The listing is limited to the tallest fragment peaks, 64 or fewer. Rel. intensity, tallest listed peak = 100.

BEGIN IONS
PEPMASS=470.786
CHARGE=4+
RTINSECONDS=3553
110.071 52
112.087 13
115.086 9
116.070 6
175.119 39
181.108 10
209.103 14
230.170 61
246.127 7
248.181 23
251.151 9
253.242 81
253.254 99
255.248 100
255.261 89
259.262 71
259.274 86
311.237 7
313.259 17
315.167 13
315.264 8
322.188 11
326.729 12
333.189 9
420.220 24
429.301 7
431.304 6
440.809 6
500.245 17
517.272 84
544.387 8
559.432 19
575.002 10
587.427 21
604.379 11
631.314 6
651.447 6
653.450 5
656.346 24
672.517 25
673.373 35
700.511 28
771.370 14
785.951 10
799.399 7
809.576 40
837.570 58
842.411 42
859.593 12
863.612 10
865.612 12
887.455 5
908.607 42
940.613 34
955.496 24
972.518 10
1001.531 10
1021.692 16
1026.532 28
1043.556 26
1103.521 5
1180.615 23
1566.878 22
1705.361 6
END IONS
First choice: (+229.16)-K(+229.16)LHAIADRPSGTR (90%)
PTMs: a TMT 6/10/11-plex tag on the N-terminus and a TMT 6/10/11-plex tag on K1
Bond coverage: 10 of 12
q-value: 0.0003
Protein match: Uncharacterized protein (MGAL_10B086024, A0A8B6DCX7)
Position in protein: 213-225
Order not fixed by the main ion series: A6-D7, G11-T12
Fragment assignments: immonium H at 110.07, immonium R-NH3 at 112.09, y1 at 175.12, internal HA-CO at 181.11, internal HA at 209.10, intact tag at 230.17, internal LH at 251.15, internal LHA at 322.19, y3 at 333.19, y4 at 420.22, y5-NH3 at 500.25, y5 at 517.27, a1 at 559.43, b1 at 587.43, b7^2 at 604.38, y6-NH3 at 656.35, a2 at 672.52, y6 at 673.37, b2 at 700.51, y7-NH3 at 771.37, a3 at 809.58, b3 at 837.57, y8-NH3 at 842.41, b4 at 908.61, y9-NH3 at 955.50, y9 at 972.52, b5 at 1021.69, y10-NH3 at 1026.53, y10 at 1043.56, y11 at 1180.62

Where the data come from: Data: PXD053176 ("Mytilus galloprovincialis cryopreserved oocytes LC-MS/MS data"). Taxon: Mytilus galloprovincialis. Digestion: trypsin. Spectra from LTQ Orbitrap Elite.